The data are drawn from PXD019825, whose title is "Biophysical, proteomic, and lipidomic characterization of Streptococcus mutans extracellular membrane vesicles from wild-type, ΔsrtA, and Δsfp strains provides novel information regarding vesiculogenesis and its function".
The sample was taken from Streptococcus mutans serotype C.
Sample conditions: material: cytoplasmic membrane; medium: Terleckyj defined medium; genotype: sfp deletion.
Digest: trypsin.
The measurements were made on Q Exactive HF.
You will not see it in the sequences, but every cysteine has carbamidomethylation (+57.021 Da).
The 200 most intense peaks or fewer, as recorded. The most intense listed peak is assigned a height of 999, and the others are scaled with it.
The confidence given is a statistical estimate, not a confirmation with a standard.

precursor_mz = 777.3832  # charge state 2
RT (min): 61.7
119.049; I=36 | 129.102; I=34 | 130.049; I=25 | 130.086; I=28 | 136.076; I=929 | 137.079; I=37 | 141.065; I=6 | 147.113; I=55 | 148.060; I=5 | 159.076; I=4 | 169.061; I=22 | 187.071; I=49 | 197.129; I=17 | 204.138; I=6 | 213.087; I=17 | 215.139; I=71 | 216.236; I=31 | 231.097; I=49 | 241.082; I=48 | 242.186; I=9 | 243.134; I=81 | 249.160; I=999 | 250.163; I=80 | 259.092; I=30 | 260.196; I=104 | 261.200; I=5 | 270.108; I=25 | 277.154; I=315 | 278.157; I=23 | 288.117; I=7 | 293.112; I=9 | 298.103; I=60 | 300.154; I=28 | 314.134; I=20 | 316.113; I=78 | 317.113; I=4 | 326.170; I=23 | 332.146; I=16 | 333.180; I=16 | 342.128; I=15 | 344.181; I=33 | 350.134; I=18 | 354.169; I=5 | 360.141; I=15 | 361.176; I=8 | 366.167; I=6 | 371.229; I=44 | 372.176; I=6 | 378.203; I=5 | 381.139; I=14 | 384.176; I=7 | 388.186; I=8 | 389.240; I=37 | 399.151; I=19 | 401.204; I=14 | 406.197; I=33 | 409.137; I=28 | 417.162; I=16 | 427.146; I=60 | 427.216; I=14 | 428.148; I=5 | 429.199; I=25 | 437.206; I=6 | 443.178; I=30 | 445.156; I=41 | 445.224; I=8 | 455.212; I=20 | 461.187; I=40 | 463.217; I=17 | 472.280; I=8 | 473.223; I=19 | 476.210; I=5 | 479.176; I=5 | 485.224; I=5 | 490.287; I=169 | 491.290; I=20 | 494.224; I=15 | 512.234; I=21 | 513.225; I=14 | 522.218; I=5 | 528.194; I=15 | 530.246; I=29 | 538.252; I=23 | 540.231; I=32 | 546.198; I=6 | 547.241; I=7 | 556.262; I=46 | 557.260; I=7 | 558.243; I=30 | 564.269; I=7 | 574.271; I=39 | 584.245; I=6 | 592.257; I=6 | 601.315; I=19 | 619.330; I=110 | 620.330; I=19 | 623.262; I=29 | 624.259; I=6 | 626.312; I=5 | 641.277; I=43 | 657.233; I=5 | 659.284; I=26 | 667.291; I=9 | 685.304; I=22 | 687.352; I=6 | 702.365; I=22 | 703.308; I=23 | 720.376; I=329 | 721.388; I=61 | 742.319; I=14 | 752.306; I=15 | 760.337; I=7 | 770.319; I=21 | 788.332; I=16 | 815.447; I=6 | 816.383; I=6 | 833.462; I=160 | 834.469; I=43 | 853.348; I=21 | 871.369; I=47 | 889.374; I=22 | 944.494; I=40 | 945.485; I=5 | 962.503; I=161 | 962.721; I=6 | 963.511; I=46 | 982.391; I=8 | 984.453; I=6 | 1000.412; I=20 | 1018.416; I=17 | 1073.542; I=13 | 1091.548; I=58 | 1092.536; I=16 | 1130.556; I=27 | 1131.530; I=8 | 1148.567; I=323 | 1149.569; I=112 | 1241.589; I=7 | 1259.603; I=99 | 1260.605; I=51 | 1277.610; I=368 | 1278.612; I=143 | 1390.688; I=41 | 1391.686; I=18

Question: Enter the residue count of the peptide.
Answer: It contains 13 residues.

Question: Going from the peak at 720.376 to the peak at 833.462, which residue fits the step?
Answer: gap=113.086; residue=leucine or isoleucine (L/I); residue mass=113.084

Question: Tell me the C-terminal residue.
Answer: Lysine, i.e. K.

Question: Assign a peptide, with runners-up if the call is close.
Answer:
1. YLEGEEITETELK	99%

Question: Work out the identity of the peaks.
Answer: {"129.102": "y1-H2O", "130.086": "y1-NH3", "136.076": "Y immonium", "137.079": "Y immonium isotope", "147.113": "y1", "159.076": "EG-CO internal", "169.061": "EG-H2O internal", "187.071": "EG internal", "197.129": "IT-H2O internal", "213.087": "TE-H2O internal", "215.139": "IT internal", "231.097": "TE internal", "241.082": "EE-H2O internal", "242.186": "y2-H2O", "243.134": "LE internal", "249.160": "a2", "250.163": "a2 isotope", "259.092": "EE internal", "260.196": "y2", "261.200": "y2 isotope", "277.154": "b2", "278.157": "b2 isotope", "298.103": "EGE-H2O internal", "300.154": "LEG internal", "314.134": "TET-H2O internal", "316.113": "EGE internal", "326.170": "EIT-H2O internal", "332.146": "TET internal", "342.128": "ETE-H2O internal", "344.181": "EIT internal", "360.141": "ETE internal", "371.229": "y3-H2O", "372.176": "EEI internal", "378.203": "a3", "388.186": "b3-H2O", "389.240": "y3", "406.197": "b3", "429.199": "LEGE internal", "445.156": "EGEE internal", "461.187": "TETE internal", "463.217": "b4", "472.280": "y4-H2O", "473.223": "EEIT internal", "490.287": "y4", "491.290": "y4 isotope", "564.269": "a5", "592.257": "b5", "601.315": "y5-H2O", "619.330": "y5", "620.330": "y5 isotope", "702.365": "y6-H2O", "720.376": "y6", "815.447": "y7-H2O", "816.383": "b7-H2O", "833.462": "y7", "834.469": "y7 isotope", "944.494": "y8-H2O", "945.485": "y8-NH3", "962.503": "y8", "963.511": "y8 isotope", "1073.542": "y9-H2O", "1091.548": "y9", "1130.556": "y10-H2O", "1148.567": "y10", "1149.569": "y10 isotope", "1259.603": "y11-H2O", "1260.605": "y11-H2O isotope", "1277.610": "y11", "1278.612": "y11 isotope", "1390.688": "y12", "1391.686": "y12 isotope"}

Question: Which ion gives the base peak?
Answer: That's a2 at m/z 249.160, in other words the first 2 residues (YL), charge 1+, minus CO.

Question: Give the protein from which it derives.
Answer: Elongation factor G (fusA, Q8DVV4), residues 229 to 241.

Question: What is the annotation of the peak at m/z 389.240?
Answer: What appears at m/z 389.240 is y3, namely the last 3 residues (ELK), charge 1+.

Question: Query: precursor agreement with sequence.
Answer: With a calculated m/z of 777.3827, the error comes to +0.7 ppm.